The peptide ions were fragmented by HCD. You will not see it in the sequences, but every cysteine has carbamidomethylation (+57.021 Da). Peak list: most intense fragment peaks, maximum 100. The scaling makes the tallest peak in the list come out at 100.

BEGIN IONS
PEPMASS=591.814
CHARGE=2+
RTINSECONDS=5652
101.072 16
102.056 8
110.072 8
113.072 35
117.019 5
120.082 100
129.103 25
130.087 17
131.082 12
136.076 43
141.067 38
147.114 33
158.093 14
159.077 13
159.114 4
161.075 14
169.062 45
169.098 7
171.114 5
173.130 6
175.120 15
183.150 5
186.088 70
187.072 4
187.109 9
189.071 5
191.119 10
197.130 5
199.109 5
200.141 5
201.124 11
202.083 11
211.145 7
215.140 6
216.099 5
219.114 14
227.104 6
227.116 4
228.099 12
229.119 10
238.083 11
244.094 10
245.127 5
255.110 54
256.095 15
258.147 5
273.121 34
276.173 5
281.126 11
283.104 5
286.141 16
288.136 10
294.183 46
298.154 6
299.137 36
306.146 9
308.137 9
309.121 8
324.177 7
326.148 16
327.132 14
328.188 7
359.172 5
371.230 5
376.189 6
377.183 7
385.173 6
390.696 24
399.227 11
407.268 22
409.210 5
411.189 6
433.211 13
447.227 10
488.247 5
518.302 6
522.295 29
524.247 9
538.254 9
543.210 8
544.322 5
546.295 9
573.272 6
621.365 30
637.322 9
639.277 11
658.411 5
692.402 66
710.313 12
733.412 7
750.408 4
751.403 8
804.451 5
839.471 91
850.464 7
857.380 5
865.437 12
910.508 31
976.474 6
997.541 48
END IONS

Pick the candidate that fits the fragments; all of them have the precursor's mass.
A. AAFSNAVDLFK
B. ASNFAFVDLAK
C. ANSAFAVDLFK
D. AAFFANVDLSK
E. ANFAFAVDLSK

(C)

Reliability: near certain, 99%
Annotated peaks:
y1	147.114
y2	294.183
y3	407.268
y4	522.295
y5	621.365
y6	692.402
y7	839.471
y8	910.508
y9	997.541
b2	186.088
b3	273.121
y1-H2O	129.103
y1-NH3	130.087
y2-H2O	276.173
b2-NH3	169.062
b3-H2O	255.110
b3-NH3	256.095
b4-H2O	326.148
b4-NH3	327.132
a2	158.093
a3	245.127
internal-SA-CO	131.082
internal-SA-H2O	141.067
internal-SA	159.077
internal-AV	171.114
internal-AF-CO	191.119
internal-DL-CO	201.124
internal-NS	202.083
internal-AF	219.114
internal-DL	229.119
internal-AVD	286.141
internal-SAF-H2O	288.136
internal-SAF	306.146
internal-VDL	328.188
internal-DLF	376.189
internal-SAFA	377.183
internal-AVDL	399.227
internal-FAVD	433.211
imm F	120.082
Probably mixed in: APVPTGEVYFADSFDR, charge 3, m/z 590.95; its peaks: b2 169.098, y1 175.120, y4 524.247, y5 639.277, y6 710.313, b8 751.403, y7 857.380